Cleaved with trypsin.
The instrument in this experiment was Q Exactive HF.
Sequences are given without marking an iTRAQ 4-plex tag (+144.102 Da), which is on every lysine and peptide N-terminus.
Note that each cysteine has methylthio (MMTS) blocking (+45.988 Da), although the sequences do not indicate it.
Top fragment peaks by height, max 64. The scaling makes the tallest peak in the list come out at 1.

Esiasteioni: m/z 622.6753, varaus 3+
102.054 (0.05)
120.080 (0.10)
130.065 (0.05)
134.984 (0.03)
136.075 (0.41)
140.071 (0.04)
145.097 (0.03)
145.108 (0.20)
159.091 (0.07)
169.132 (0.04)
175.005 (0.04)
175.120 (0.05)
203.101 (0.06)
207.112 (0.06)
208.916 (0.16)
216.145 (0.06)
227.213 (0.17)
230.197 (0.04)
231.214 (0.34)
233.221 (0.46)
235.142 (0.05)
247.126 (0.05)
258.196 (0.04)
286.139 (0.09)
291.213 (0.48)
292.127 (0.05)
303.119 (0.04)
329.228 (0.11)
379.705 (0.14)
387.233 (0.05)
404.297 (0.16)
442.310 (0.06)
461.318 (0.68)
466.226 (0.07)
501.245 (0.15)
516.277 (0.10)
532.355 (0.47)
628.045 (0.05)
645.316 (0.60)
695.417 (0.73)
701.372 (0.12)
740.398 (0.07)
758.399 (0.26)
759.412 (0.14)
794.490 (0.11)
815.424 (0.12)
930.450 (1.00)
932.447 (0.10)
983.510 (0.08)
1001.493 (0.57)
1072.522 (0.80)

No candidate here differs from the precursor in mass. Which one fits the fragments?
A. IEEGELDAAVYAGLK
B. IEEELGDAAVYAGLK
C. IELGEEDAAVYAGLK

B fits best. b and y ions matched: 14 for A, 16 for B and 13 for C.

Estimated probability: 99%
Assignments: b7 (930.450) | b9 (1072.522) | y5 (695.417) | y3 (461.318) | b4 (645.316) | b8 (1001.493) | y1 (291.213) | y4 (532.355) | immonium Y (136.075) | b5 (758.399) | tag ion (145.108) | y2 (404.297) | b6 (815.424) | y6 (794.490) | b3 (516.277) | int(LGD) (286.139) | y13(2+) (740.398) | int(YAG) (292.127) | immonium E (102.054) | b2 (387.233) | a1 (230.197) | b1 (258.196)